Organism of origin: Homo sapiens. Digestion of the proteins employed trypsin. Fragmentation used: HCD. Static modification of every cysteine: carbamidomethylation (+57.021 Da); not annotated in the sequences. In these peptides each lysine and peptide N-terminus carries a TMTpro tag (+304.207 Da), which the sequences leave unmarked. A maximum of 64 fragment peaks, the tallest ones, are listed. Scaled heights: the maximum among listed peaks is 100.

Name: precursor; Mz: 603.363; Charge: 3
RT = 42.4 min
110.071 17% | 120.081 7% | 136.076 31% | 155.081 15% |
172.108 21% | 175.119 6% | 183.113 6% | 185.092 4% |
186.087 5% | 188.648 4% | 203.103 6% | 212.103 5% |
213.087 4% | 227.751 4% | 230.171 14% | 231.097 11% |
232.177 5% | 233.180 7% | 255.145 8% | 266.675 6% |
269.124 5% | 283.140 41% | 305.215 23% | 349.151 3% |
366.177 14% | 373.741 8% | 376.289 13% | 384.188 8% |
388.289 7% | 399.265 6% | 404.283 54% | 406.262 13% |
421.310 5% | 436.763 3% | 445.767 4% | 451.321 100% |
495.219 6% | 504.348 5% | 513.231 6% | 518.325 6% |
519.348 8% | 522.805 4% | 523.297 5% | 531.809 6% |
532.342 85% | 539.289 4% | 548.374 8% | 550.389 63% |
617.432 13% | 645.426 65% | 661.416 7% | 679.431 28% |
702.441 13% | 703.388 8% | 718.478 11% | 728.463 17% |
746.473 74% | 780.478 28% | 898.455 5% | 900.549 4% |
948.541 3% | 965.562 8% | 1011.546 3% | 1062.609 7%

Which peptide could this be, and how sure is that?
{"VQLTPGQTEVK": "99%"}

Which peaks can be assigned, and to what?
451.321 y1, 550.389 y2, 679.431 y3, 780.478 y4, 965.562 y6, 1062.609 y7, 531.809 y7 2+, 404.283 b1, 532.342 b2, 645.426 b3, 746.473 b4, 900.549 b6, 661.416 y3-H2O, 445.767 y5-H2O 2+, 948.541 y6-NH3, 522.805 y7-H2O 2+, 523.297 y7-NH3 2+, 728.463 b4-H2O, 376.289 a1, 504.348 a2, 617.432 a3, 718.478 a4, 155.081 int(PG), 186.087 int(GQ), 203.103 int(TE-CO), 213.087 int(TE-H2O), 231.097 int(TE), 283.140 int(PGQ), 384.188 int(TPGQ), 513.231 int(PGQTE), 305.215 intact tag

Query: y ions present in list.
y1, y2, y3, y4, y6 and y7.